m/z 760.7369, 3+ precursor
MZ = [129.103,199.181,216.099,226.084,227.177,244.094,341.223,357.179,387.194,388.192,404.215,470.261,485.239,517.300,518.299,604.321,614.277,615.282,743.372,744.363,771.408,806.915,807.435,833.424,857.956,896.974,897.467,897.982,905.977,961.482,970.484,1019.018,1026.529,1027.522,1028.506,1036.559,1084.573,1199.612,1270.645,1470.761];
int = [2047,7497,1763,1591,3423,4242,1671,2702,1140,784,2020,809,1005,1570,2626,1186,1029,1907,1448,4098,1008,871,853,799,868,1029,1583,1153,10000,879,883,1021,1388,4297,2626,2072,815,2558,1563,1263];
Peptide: IINEPTAASLAYGFDKKANEK
Certainty: high, 99%
Modifications: none
Error: +4.0 ppm
Intensity explained: 67%
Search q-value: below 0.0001
Precursor neutral mass: 2279.189 Da
Residues whose order the peaks leave open: P5-T6, G13-K21
Peaks accounted for: 905.977 -> y17++; 199.181 -> a2; 1027.522 -> y19++; 244.094 -> internal NE; 227.177 -> b2; 357.179 -> internal INE; 1199.612 -> y10; 1036.559 -> y9; 129.103 -> y1-H2O; 216.099 -> internal NE-CO; 341.223 -> b3; 226.084 -> internal NE-H2O; 897.467 -> b9; 1270.645 -> y11; 1470.761 -> y13; 896.974 -> y17-H2O++; 1019.018 -> y19-NH3++; 771.408 -> y14++; 970.484 -> y18++; 961.482 -> y18-H2O++; 806.915 -> y15++; 470.261 -> b4

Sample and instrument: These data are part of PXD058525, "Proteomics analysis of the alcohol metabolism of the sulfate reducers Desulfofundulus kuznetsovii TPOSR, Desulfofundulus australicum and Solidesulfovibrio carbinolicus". Sample details: material: cells; genotype: wild type; treatment: electron donor: ethanol; dose: 20 mM; medium: sulfate basal medium with cobalt and vitamin B12; time: mid-exponential phase. Protease used: trypsin. Setup: Orbitrap Exploris 480, HCD.